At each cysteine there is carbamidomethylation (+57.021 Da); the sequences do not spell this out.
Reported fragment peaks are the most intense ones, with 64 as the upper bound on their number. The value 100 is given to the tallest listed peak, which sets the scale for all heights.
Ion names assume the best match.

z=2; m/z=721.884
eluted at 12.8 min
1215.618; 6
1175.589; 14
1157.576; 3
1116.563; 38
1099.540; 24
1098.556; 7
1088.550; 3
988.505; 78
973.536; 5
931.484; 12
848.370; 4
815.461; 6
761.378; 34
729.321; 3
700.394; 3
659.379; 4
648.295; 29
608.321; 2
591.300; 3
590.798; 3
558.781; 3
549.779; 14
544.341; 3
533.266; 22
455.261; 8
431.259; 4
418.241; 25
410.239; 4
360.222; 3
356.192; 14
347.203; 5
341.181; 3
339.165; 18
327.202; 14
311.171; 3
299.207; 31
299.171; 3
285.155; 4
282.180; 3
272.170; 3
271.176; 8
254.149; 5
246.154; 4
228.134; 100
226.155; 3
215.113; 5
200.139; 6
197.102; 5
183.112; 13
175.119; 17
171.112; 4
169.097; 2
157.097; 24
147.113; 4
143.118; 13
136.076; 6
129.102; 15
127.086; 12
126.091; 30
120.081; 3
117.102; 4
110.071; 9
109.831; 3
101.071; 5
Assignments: {"y1": 175.12, "y2": 246.15, "y3": 347.20, "y4": 418.24, "y5": 533.27, "y6": 648.30, "y7": 761.38, "y8": 931.48, "y9": 988.51, "y10": 1116.56, "y10(2+)": 558.78, "y11(2+)": 608.32, "b2": 157.10, "b3": 228.13, "b4": 327.20, "b5": 455.26, "y10-18": 1098.56, "y10-17": 1099.54, "y10-18(2+)": 549.78, "b12-17(2+)": 590.80, "a2": 129.10, "a3": 200.14, "a4": 299.21, "int(AV)": 171.11, "int(VQG)": 285.16, "int(AVQ)": 299.17, "int(QGK[Acetyl])": 356.19, "Imm-Q": 101.07, "Imm-K(ac)-17": 126.09, "Imm-K(ac)": 143.12, "b12-17(2+)+i": 591.30}
Likeliest peptide: VGAVQGK[Acetyl]IDDATAR
Assignment confidence: confident, 99%
Not ruled out: none
PTMs: acetylation on K7
Elemental formula: C60H103N19O22
Protein match: C4-type zinc ribbon domain-containing protein (SCO2300, Q9L013)
Position in protein: 88-101
Residues the ladder does not order: V1-G2

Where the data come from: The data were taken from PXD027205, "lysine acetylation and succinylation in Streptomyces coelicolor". Sample species: Streptomyces coelicolor. Conditions of this sample: strain: M145; material: mycelium cells; medium: TSB with 50 mM glucose; time: log phase, 2 days. Proteins were subjected to digestion with trypsin. Spectra from Q Exactive HF-X, fragmentation method HCD.